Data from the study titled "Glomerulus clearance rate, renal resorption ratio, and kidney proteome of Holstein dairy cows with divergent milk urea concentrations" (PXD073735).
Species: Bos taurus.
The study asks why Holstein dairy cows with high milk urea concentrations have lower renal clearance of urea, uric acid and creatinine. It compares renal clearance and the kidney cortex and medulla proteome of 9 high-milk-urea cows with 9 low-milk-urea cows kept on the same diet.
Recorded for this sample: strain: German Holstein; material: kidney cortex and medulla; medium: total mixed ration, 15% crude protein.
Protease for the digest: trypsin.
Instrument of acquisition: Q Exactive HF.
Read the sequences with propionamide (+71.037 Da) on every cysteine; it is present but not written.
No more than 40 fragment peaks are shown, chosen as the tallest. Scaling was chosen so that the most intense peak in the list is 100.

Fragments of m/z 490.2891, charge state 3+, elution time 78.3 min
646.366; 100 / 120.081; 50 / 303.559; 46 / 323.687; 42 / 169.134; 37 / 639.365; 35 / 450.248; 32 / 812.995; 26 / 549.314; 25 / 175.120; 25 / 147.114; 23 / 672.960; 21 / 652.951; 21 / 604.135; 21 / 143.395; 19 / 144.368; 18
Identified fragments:
120.081 immonium F
175.120 y(1)+
323.687 y(5)++
450.248 y(3)+
549.314 y(4)+
639.365 b(6)+
646.366 y(5)+
Rank 1: IPVTLDAIPVFQR (90%)
PTMs: none
Monoisotopic mass: 1467.8449 Da
Precursor mass error: +0.4 ppm
Explained intensity: 57%
Cleavages seen: 5 of 12
From protein: Glucosidase alpha, neutral C (GANC, A0AAA9RXE5)
Position in protein: 762-774
Protein's organism: Bos taurus
Precursor neutral mass: 1467.845 Da
Order not fixed by the main ion series: I1-D6, A7-I8, F11-Q12